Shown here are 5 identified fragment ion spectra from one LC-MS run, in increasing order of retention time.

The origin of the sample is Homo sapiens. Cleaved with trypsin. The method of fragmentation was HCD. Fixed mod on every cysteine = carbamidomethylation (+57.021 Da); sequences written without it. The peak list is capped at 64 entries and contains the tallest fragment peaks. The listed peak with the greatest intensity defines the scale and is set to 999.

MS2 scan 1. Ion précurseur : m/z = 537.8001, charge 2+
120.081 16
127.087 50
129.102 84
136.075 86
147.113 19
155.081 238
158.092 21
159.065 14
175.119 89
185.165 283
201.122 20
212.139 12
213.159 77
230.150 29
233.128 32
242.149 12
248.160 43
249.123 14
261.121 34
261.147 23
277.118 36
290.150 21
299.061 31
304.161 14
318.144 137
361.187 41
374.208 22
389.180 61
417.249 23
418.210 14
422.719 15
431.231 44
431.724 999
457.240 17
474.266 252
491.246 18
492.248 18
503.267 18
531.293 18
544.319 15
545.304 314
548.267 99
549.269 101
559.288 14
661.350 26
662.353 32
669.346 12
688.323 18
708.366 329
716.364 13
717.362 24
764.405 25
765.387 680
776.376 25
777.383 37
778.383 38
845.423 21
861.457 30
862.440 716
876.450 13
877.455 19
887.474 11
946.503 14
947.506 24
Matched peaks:
175.119  y1
304.161  y2
417.249  y3
474.266  y4
545.304  y5
708.366  y6
765.387  y7
862.440  y8
431.724  y8++
213.159  b2
158.092  y1-NH3
457.240  y4-NH3
185.165  a2
127.087  internal-PG-CO
155.081  internal-PG
242.149  internal-AGL
318.144  internal-PGY
389.180  internal-PGYA
559.288  internal-PGYAGL
136.075  imm. Y
Call: LVPGYAGLQ[+0.9840]R (0.99)
Elemental formula: C49H79N13O14 | Error: -1.2 ppm | Bond coverage: 8 of 9 | Source protein: CMP-N-acetylneuraminate-beta-galactosamide-alpha-2,3-sialyltransferase 2 (ST3GAL2, Q16842)

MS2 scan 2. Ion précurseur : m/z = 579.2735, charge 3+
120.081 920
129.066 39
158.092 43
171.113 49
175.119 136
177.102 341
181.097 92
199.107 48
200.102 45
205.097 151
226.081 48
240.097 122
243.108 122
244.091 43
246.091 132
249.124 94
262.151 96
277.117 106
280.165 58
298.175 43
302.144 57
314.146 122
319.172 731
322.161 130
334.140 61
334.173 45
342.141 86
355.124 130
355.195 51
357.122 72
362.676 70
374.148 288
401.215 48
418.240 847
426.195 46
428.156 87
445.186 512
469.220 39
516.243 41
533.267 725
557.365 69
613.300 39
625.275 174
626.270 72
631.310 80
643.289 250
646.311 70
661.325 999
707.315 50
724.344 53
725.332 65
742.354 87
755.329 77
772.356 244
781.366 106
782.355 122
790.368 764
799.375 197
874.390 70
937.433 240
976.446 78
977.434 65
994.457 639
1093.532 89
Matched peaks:
175.119  y1
262.151  y2
319.172  y3
418.240  y4
533.267  y5
661.325  y6
790.368  y7
937.433  y8
469.220  y8++
994.457  y9
1093.532  y10
646.311  y12++
246.091  b2
374.148  b3
445.186  b4
643.289  b6
742.354  b7
799.375  b8
158.092  y1-NH3
302.144  y3-NH3
401.215  y4-NH3
516.243  y5-NH3
322.161  y6-H2O++
772.356  y7-H2O
976.446  y9-H2O
977.434  y9-NH3
357.122  b3-NH3
428.156  b4-NH3
625.275  b6-H2O
724.344  b7-H2O
725.332  b7-NH3
781.366  b8-H2O
782.355  b8-NH3
171.113  internal-PT-CO
177.102  internal-GF-CO
181.097  internal-PT-H2O
199.107  internal-PT
200.102  internal-QA
205.097  internal-GF
243.108  internal-NQ
244.091  internal-QD
249.124  internal-FE-CO
277.117  internal-FE
280.165  internal-PTV-H2O
298.175  internal-PTV
314.146  internal-NQA
334.140  internal-GFE
355.195  internal-PTVG
631.310  internal-PTVGFE
120.081  imm. F
Call: MNQAPTVGFEQDVGSR (0.99)
Elemental formula: C72H114N22O26S | Error: -0.5 ppm | Bond coverage: 13 of 15 | Source protein: CMP-N-acetylneuraminate-beta-galactosamide-alpha-2,3-sialyltransferase 2 (ST3GAL2, Q16842)

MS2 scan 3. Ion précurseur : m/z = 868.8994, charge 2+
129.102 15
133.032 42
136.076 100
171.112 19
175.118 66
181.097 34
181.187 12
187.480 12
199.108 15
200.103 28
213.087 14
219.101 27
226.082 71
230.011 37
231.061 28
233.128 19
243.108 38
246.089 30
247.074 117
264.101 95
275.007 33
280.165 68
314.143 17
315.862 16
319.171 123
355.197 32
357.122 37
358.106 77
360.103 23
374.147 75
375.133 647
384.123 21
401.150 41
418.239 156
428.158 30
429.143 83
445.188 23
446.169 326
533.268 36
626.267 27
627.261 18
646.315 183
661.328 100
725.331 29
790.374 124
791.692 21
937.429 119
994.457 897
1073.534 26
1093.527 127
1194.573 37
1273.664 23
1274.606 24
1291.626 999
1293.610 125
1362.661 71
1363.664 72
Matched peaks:
175.118  y1
319.171  y3
418.239  y4
533.268  y5
661.328  y6
790.374  y7
937.429  y8
994.457  y9
1093.527  y10
1194.573  y11
1291.626  y12
646.315  y12++
1362.661  y13
247.074  b2
375.133  b3
446.169  b4
1274.606  y12-NH3
357.122  b3-H2O
358.106  b3-NH3
428.158  b4-H2O
429.143  b4-NH3
725.331  b7-H2O
171.112  internal-PT-CO
181.097  internal-PT-H2O
199.108  internal-PT
200.103  internal-QA
355.197  internal-PTVG
1363.664  y13 isotope
Call: MN[+0.9840]QAPTVGFEQDVGSR (0.95)
Elemental formula: C72H113N21O27S | Error: +0.4 ppm | Bond coverage: 13 of 15 | Source protein: CMP-N-acetylneuraminate-beta-galactosamide-alpha-2,3-sialyltransferase 2 (ST3GAL2, Q16842)

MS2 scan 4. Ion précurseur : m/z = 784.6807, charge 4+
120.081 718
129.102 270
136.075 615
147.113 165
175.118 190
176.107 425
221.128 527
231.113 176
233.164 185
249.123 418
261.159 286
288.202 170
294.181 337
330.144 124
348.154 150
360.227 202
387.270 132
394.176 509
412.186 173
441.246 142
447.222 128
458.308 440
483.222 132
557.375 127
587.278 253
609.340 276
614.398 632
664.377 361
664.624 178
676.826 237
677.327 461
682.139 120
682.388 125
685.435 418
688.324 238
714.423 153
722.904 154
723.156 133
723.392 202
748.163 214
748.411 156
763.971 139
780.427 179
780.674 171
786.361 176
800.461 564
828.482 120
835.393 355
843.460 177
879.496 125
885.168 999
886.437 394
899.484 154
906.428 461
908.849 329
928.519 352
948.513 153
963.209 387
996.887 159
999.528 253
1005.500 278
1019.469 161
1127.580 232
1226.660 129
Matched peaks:
147.113  y1
294.181  y2
441.246  y3
221.128  y3++
609.340  y5
723.392  y6
886.437  y7
999.528  y8
1127.580  y9
1226.660  y10
885.168  y22+++
908.849  y23+++
963.209  y24+++
996.887  y25+++
249.123  b2
412.186  b3
483.222  b4
129.102  y1-H2O
231.113  b2-H2O
394.176  b3-H2O
780.427  p-NH3++++
120.081  imm. F
136.075  imm. Y
780.674  p-NH3++++ isotope
Call: FTYAPVKSFLRVDKEKVQIYNPAFFK (0.99)
Elemental formula: C152H227N35O37 | Error: -0.6 ppm | Bond coverage: 13 of 25 | Source protein: CMP-N-acetylneuraminate-beta-galactosamide-alpha-2,3-sialyltransferase 2 (ST3GAL2, Q16842)
Probably co-isolated: IFVVNDSEDVDGMQDAGVAVLR, charge 3, m/z 783.72; its peaks: y1 175.118, b2 261.159, y2 288.202, b3 360.227, y3 387.270, y4 458.308, y5 557.375, y6 614.398, y7 685.435, y8 800.461, y9 928.519, b9 1019.469

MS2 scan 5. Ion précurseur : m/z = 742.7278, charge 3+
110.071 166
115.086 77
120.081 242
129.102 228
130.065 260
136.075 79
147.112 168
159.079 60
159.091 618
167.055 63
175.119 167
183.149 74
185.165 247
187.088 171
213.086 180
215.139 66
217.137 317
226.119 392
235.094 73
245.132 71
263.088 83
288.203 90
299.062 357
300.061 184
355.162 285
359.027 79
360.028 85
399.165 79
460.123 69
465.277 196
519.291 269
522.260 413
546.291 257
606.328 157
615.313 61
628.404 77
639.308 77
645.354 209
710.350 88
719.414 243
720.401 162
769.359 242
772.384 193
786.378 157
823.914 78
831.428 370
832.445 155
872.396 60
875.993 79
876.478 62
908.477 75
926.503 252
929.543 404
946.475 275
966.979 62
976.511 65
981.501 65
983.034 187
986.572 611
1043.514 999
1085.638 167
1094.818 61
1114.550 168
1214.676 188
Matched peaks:
147.112  y1
606.328  y5
719.414  y6
929.543  y8
465.277  y8++
986.572  y9
1085.638  y10
1214.676  y11
720.401  y13++
245.132  b2
615.313  b6
786.378  b8
129.102  y1-H2O
769.359  b8-NH3
217.137  a2
355.162  internal-PQE
Call: MLGEALGNPQEVGPLLNTMIK with an M+1 precursor (0.90)
Elemental formula: C97H165N25O30S2 | Bond coverage: 10 of 20 | Source protein: Hypoxia-inducible factor 1-alpha inhibitor (HIF1AN, Q9NWT6)